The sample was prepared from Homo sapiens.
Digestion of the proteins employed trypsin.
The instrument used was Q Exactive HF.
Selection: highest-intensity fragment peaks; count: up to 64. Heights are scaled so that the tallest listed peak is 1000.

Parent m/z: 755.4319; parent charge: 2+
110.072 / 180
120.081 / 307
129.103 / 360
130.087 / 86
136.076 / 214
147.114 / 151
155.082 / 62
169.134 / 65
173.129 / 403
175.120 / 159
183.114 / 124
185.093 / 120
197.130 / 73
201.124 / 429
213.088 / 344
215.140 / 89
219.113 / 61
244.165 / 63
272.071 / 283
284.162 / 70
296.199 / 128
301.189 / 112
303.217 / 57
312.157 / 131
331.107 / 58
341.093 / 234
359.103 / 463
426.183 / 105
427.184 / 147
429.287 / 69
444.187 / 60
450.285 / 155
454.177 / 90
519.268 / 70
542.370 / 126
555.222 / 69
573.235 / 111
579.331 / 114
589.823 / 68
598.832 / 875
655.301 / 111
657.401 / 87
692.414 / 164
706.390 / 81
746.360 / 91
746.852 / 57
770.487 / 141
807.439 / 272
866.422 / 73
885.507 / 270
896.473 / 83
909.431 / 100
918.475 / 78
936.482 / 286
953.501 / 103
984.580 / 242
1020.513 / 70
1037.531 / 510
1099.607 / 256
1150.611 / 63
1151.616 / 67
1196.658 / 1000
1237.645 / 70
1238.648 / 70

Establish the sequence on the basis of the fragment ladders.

The precursor ion (m/z 755.4319, charge 2+) has a neutral mass of 1508.849 Da.

y series, read from the C-terminus, beginning at water plus a proton (19.018):
y1 147.114: +128.096 = K
y2 244.165: +97.051 = P
y3 301.189: +57.024 = G
y4 429.287: +128.098 = K
y5 542.370: +113.083 = L/I
y6 657.401: +115.031 = D
y7 770.487: +113.086 = L/I
y8 885.507: +115.020 = D
y9 984.580: +99.073 = V
y10 1099.607: +115.027 = D
y11 1196.658: +97.051 = P
Intact peptide (MH+) less the final y ion: 313.20 = an unread stretch

These steps get as far as [313.20]PDVDLDLKGPK, leaving the gaps open. L = Leu or Ile.

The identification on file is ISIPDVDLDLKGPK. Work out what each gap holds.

The gap of 313.20 is ISI, calculated 313.200.
The peptide's calculated mass is 1508.845 Da.

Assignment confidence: 99%
Ions assigned: 147.114 y1+; 244.165 y2+; 301.189 y3+; 429.287 y4+; 542.370 y5+; 657.401 y6+; 770.487 y7+; 885.507 y8+; 984.580 y9+; 1099.607 y10+; 1196.658 y11+; 598.832 y11++; 201.124 b2+; 129.103 y1-H2O+; 130.087 y1-NH3+; 284.162 y3-NH3+; 589.823 y11-H2O++; 183.114 b2-H2O+; 296.199 b3-H2O+; 173.129 a2+; 155.082 internal GP; 185.093 internal PD-CO; 213.088 internal PD; 312.157 internal PDV; 427.184 internal PDVD; 655.301 internal PDVDLD